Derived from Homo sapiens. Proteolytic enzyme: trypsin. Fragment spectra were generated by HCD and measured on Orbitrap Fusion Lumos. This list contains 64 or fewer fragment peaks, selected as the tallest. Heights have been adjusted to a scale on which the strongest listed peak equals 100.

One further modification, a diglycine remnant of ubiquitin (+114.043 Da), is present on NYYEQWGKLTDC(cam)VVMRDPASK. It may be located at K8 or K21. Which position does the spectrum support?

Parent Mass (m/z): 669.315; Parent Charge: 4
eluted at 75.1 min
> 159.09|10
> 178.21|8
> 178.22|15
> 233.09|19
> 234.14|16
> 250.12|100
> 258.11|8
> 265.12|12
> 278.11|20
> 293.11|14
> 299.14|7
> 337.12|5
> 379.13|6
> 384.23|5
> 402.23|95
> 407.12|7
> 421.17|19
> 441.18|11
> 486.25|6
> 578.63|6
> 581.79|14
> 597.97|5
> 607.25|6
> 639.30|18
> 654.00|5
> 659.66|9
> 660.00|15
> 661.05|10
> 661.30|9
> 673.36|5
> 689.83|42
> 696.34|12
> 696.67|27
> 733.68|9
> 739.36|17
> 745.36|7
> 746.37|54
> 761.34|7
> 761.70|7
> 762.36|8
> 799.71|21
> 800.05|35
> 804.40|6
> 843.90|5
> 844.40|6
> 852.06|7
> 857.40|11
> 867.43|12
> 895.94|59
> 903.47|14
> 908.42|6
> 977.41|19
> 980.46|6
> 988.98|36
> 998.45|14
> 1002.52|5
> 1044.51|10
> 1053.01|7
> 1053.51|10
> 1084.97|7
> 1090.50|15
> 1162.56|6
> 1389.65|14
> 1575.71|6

The modification lies on K8, hence NYYEQWGK(gg)LTDC(cam)VVMRDPASK. K8 accounts for y4 at 402.23, y12 2+ at 689.83 and y13 2+ at 746.37, which K21 cannot do.

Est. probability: 0.99
Fragment annotation: a2 (250.12); y4 (402.23); y15 2+ (895.94); y13 2+ (746.37); y12 2+ (689.83); y16 2+ (988.98); y19 3+ isotope (800.05); y19 3+ (799.71); b2 (278.11); int YEQ (421.17); y11 2+ (639.30); y2 (234.14); y16 3+ isotope (660.00); y8 (903.47); y10 2+ (581.79); int YE (293.11); y14 2+ (867.43); int YE-CO (265.12); b3 (441.18); y17-NH3 2+ (1044.51); y17 2+ isotope (1053.51); imm(W) (159.09); y16 3+ (659.66); int EQ (258.11); y18 3+ (745.36); y17 2+ (1053.01); y7 (804.40); int WGK(gg) (486.25); y16-NH3 2+ (980.46); y10 (1162.56); int YEQW (607.25); y14 3+ (578.63); y6 (673.36); y4-H2O (384.23)